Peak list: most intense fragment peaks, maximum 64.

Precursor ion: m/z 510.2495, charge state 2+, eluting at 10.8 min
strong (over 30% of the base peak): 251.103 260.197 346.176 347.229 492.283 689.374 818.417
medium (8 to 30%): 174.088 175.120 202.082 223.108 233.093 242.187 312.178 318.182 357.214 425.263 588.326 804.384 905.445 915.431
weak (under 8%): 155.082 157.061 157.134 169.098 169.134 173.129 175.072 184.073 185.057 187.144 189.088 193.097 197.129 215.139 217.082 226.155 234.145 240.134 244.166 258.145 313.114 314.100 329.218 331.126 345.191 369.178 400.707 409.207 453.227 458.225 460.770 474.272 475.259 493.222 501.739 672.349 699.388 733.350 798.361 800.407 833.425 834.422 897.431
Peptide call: NSETYLHR, high, 99%
Modified residues: none | Chemical formula: C43H66N14O15 | Monoisotopic mass: 1018.4832 Da | Bonds covered: 7 of 7 | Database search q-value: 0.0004 | Neutral mass: 1018.484 Da | Order not fixed by the main ion series: none
Fragment assignments: a2 = 174.088 | y1 = 175.120 | b2-H2O = 184.073 | b2-NH3 = 185.057 | b2 = 202.082 | y2 = 312.178 | b3-H2O = 313.114 | b3-NH3 = 314.100 | b3 = 331.126 | y5++ = 345.191 | y6-H2O++ = 400.707 | y3 = 425.263 | y7++ = 453.227 | p-NH3++ = 501.739 | y4 = 588.326 | y5-NH3 = 672.349 | y5 = 689.374 | y6-H2O = 800.407 | y6 = 818.417 | y7 = 905.445

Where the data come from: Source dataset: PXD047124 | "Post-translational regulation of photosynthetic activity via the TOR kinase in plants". organism=Nicotiana benthamiana. Conditions of this sample: material: leaf; treatment: AZD-8055 (TOR inhibitor); dose: 10 µM. Peptides were generated by digestion with trypsin. The peptide ions were fragmented by HCD; the mass spectrometer was Q Exactive.